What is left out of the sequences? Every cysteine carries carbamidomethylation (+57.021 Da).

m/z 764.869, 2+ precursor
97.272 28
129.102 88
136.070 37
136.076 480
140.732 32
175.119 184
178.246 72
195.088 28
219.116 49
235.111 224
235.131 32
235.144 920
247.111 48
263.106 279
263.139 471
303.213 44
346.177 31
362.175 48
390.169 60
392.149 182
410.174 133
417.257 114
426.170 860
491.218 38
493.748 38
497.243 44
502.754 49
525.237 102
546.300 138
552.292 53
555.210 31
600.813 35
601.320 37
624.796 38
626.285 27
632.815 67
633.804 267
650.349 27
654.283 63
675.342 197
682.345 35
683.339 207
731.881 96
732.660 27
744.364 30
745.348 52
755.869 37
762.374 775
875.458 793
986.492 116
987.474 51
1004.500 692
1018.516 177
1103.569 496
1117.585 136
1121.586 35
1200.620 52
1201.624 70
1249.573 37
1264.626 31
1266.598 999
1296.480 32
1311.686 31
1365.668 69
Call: YVM[+31.9898]VELSEENKR
Est. probability: 90%
Cleavages seen: 11 of 11
Marked peaks:
ion	m/z
y1	175.119
y2	303.213
y3	417.257
y4	546.300
y5	675.342
y6	762.374
y7	875.458
y8	1004.500
y8^2	502.754
y9	1103.569
y9^2	552.292
y10	1266.598
y10^2	633.804
y11	1365.668
y11^2	683.339
b2	263.139
b3	426.170
b4	525.237
b5	654.283
y6-H2O	744.364
y6-NH3	745.348
y8-H2O	986.492
y8-NH3	987.474
y8-H2O^2	493.748
y10-NH3	1249.573
y10-H2O^2	624.796
a2	235.144
a4	497.243
a5	626.285
parent-H2O^2	755.869
int. VM[+31.9898]-CO	235.111
int. VM[+31.9898]	263.106
int. VM[+31.9898]V	362.175
int. M[+31.9898]VE	392.149
int. VM[+31.9898]VE	491.218
Y immonium	136.076

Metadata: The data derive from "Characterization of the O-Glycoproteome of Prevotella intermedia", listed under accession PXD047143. Source organism: Prevotella intermedia ATCC 25611 = DSM 20706. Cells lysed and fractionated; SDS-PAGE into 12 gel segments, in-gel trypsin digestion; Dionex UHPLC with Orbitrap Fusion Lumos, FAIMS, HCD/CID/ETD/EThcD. The sample: strain: ATCC 25611. Digested with trypsin. Fragment spectra were generated by HCD and measured on Orbitrap Fusion Lumos.